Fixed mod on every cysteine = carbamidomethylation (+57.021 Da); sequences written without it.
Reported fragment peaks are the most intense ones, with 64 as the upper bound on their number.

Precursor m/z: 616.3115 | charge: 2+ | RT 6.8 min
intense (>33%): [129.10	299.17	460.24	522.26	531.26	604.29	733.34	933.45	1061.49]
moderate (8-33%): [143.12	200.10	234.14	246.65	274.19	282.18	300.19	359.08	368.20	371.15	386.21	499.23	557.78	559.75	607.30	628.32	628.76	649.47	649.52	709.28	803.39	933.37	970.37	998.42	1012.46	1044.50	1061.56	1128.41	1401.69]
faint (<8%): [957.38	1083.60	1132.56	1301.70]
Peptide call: VAQSLESGPESK, confident
PTMs: none; Precursor error: -0.6 ppm; Share of listed intensity explained: 60%; Neutral mass: 1230.608 Da
Identified fragments: [(460.24, "y4"), (604.29, "y6"), (733.34, "y7"), (933.45, "y9"), (1061.49, "y10"), (531.26, "y10^2"), (1132.56, "y11"), (299.17, "b3"), (386.21, "b4"), (628.32, "b6"), (129.10, "y1-H2O"), (1044.50, "y10-NH3"), (522.26, "y10-H2O^2"), (557.78, "y11-H2O^2"), (368.20, "b4-H2O"), (143.12, "a2"), (607.30, "precursor-H2O^2")]

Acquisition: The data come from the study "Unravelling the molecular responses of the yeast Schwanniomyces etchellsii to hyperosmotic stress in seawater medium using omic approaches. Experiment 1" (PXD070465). Conditions of this sample: organism: Schwanniomyces etchellsii; strain: CECT 11406; material: yeast cells. The sample was digested using trypsin. Spectra were acquired on TripleTOF 6600+.